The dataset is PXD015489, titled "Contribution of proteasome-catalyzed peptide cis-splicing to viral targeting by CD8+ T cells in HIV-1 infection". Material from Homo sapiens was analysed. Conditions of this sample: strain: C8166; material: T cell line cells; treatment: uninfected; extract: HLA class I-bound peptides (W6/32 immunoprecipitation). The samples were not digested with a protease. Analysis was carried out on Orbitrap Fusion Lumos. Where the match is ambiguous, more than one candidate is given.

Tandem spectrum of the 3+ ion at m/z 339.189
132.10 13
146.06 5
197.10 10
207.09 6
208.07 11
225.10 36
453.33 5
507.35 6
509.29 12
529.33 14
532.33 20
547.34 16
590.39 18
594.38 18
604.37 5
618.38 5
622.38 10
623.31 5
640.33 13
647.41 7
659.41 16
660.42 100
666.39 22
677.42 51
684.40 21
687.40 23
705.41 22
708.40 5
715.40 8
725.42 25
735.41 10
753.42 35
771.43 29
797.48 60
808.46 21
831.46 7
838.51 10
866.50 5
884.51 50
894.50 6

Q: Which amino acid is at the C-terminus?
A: Leucine or isoleucine [L/I].

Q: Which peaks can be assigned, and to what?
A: 132.10 y1; 532.33 y4; 660.42 y5; 797.48 y6; 884.51 y7; 640.33 b5; 753.42 b6; 866.50 y7-18; 623.31 b5-17; 735.41 b6-18; 725.42 a6; 197.10 int(SH-28); 207.09 int(SH-18); 225.10 int(SH); 509.29 int(SHKR); 529.33 int(KRIM)

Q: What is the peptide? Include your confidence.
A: MSHKRIML
Match confidence: high

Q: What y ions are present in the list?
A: y1, y4, y5, y6 and y7.

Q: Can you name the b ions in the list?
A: b5 and b6.